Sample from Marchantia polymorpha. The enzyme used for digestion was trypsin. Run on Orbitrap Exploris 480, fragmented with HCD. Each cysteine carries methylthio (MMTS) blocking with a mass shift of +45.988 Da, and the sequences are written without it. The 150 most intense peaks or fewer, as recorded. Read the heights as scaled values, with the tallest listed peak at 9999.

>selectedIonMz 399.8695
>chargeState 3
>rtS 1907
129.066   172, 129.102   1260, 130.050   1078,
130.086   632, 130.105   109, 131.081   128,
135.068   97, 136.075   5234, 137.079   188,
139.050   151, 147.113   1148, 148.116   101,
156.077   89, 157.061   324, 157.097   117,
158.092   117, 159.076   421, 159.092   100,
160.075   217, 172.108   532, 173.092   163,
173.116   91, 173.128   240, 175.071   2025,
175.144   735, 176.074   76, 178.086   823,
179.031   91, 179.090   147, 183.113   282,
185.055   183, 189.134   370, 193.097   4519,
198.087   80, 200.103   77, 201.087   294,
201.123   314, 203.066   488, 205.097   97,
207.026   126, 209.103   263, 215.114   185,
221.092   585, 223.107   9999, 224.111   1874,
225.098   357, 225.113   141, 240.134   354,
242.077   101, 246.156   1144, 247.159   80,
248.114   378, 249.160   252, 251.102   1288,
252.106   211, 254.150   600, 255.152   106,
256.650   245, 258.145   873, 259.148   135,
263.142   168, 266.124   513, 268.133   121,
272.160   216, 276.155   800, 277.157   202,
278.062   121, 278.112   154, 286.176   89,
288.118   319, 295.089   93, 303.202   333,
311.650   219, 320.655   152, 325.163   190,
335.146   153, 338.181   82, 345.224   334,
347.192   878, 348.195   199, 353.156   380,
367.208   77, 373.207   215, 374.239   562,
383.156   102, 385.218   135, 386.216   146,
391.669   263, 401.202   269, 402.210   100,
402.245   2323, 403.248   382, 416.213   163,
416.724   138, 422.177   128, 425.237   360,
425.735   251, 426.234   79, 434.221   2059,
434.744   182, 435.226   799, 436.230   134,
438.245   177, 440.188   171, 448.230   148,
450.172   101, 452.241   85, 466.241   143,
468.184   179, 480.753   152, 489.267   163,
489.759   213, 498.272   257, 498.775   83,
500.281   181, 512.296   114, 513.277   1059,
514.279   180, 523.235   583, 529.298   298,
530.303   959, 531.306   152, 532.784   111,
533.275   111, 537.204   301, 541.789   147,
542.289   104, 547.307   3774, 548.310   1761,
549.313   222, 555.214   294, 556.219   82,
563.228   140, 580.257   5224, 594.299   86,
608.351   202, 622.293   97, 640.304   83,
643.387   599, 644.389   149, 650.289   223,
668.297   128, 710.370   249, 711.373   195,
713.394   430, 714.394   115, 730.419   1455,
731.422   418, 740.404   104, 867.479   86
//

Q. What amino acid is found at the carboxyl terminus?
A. Arginine, symbol R.

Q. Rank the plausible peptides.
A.
1. DSGAHSLQGVGR[+14.0157] [90%]

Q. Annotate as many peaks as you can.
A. 189.134 y1+; 246.156 y2+; 345.224 y3+; 173.116 y3++; 402.245 y4+; 530.303 y5+; 643.387 y6+; 730.419 y7+; 867.479 y8+; 498.272 y10++; 541.789 y11++; 203.066 b2+; 468.184 b5+; 555.214 b6+; 278.112 b6++; 668.297 b7+; 172.108 y1-NH3+; 385.218 y4-NH3+; 513.277 y5-NH3+; 713.394 y7-NH3+; 425.237 y8-H2O++; 489.267 y10-H2O++; 489.759 y10-NH3++; 532.784 y11-H2O++; 533.275 y11-NH3++; 185.055 b2-H2O+; 242.077 b3-H2O+; 450.172 b5-H2O+; 537.204 b6-H2O+; 650.289 b7-H2O+; 175.071 a2+; 440.188 a5+; 640.304 a7+; 266.124 internal GAH; 338.181 internal HSL; 353.156 internal SGAH; 466.241 internal HSLQ; 176.074 a2+ isotope; 247.159 y2+ isotope; 403.248 y4+ isotope; 498.775 y10++ isotope; 514.279 y5-NH3+ isotope; 531.306 y5+ isotope; 542.289 y11++ isotope; 556.219 b6+ isotope; 644.389 y6+ isotope; 714.394 y7-NH3+ isotope; 731.422 y7+ isotope

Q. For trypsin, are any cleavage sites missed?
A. None were missed.